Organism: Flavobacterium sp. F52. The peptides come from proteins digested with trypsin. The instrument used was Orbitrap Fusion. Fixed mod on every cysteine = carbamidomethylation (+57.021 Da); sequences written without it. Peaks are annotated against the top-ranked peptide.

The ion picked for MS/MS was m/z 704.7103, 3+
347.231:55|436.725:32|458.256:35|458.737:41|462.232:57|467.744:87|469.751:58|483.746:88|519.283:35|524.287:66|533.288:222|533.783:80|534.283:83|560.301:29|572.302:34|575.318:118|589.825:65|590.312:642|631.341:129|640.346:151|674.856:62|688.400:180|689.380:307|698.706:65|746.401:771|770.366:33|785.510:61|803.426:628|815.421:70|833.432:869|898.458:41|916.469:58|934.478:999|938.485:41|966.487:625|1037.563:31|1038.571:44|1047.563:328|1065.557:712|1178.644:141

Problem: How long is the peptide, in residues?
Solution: 20 amino acid residues.

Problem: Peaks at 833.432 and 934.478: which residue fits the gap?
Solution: Spacing 101.046 -> threonine (T), residue mass 101.048.

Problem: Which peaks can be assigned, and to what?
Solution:
y10: 934.478
y9: 833.432
y8: 746.401
b9: 1065.557
y6: 590.312
b7: 803.426
b8: 966.487
y11: 1047.563
y7: 689.380
y5: 533.288
b6: 688.400
b11++: 640.346
b10: 1178.644
b11-H2O++: 631.341
b5: 575.318
b8++: 483.746
y10++: 467.744
y9-H2O: 815.421
y11++: 524.287
p-H2O+++: 698.706
b10++: 589.825
b12-H2O++: 674.856
y10-H2O: 916.469
b4: 462.232
y3: 347.231
y10-H2O++: 458.737
y4-H2O: 458.256
y6-H2O: 572.302
a9: 1037.563

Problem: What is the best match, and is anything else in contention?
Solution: KAFDLIDYVITSGVGGESIK (confidence 0.99)

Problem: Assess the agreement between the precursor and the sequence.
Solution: Theoretical m/z 704.7123; mass error -2.8 ppm.

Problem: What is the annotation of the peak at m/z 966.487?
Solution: The peak at m/z 966.487 is b8: the first 8 residues (KAFDLIDY), charge 1+.